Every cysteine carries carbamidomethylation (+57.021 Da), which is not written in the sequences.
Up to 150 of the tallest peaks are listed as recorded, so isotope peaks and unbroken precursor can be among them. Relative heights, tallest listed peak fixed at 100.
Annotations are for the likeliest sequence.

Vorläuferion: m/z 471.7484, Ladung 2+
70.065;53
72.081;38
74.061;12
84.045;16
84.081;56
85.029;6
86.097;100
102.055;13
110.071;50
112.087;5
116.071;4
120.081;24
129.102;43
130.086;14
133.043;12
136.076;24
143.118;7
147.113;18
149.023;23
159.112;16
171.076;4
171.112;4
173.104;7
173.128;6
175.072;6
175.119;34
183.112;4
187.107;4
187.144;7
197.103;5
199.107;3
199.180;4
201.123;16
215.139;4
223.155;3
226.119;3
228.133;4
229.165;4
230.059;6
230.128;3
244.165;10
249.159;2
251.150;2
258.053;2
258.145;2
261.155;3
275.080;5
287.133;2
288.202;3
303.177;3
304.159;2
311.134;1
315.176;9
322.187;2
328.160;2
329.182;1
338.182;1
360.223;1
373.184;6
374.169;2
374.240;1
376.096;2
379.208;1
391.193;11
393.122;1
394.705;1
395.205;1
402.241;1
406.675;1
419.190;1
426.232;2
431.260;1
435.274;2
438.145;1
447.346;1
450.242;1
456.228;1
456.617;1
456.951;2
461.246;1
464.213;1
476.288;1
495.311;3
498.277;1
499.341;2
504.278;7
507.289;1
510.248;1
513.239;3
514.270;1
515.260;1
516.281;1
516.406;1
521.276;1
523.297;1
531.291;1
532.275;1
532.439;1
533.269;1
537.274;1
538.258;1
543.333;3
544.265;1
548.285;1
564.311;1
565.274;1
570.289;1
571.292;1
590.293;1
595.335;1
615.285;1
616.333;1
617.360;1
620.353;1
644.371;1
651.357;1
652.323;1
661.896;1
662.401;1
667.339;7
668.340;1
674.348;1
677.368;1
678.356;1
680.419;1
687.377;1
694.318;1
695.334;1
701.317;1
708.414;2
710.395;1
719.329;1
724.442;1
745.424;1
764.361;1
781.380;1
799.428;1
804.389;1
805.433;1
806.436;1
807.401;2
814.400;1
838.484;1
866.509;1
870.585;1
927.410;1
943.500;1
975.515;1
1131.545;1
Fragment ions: y1 +K 147.113, b2 +NL 228.133, b3 +Y 391.193, b5 +YI 667.339, y1-18 129.102, y1-17 130.086, y2-18 258.145, b3-18 373.184, b3-17 374.169, Imm-E-18 84.045, Imm-K-17 84.081, Imm-L/I 86.097, Imm-E 102.055, Imm-Y 136.076, b5 M+1 668.340
Ranked matches:
  NLYYIEK, probability 40%
  KFDIYEK, probability 20%
Another sequence also explains some of the peaks.

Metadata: organism=Schistosoma mansoni. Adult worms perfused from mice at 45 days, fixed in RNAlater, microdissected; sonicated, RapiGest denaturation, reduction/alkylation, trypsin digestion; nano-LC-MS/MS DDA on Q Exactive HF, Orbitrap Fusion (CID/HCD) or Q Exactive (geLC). Experimental condition: material: male posterior third (back end); time: adult, 45 days after mouse infection; sex: male. Protease for the digest: trypsin.